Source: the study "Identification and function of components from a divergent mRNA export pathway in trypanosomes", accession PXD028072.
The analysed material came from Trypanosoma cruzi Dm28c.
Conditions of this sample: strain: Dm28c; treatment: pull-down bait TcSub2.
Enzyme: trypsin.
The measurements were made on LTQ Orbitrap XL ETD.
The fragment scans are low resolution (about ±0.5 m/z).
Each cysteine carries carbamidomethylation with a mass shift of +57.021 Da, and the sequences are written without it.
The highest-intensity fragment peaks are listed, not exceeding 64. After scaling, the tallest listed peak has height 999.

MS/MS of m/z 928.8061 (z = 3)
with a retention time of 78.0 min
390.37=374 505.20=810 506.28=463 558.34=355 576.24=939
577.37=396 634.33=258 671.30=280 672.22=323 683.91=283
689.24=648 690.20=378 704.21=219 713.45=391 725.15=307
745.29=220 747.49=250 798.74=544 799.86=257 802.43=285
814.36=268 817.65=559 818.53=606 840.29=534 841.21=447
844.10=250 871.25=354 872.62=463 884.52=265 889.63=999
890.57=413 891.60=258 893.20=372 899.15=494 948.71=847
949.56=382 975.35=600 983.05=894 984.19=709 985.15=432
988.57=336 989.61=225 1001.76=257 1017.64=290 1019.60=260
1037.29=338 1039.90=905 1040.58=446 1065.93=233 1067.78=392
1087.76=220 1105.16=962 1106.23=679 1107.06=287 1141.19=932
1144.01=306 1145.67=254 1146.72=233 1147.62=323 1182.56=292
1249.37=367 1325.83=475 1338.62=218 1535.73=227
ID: FQSSAILAAQEATESYVVSLLADTNR - 99%
Calculated mass: 2783.3978 Da; Precursor mass error: -0.5 ppm; Explained intensity: 40%; Bond coverage: 11 of 25; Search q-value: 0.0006; Protein match: Histone H3 (TCDM_14033, V5BEW0); Taxon: Trypanosoma cruzi; Observed mass: 2783.396 Da; Order not shown by the fragments: F1-I6, A9-Q10, E11-Y16, V18-S19, T24-R26
Assigned peaks: 889.63 (y8+ or b9+), 1105.16 (b21++), 576.24 (y5+), 983.05 (b19-H2O++), 948.71 (y17++ or b18++), 505.20 (y4+), 689.24 (y6+), 818.53 (b8+), 899.15 (b17++), 577.37 (y5+ isotope), 690.20 (y6+ isotope), 390.37 (y3+), 988.57 (y9+), 1017.64 (b10+), 802.43 (y7+), 671.30 (y6-H2O+), 884.52 (y16++), 1019.60 (y19++), 634.33 (b6+), 747.49 (b7+), 989.61 (y9+ isotope), 1087.76 (y10+)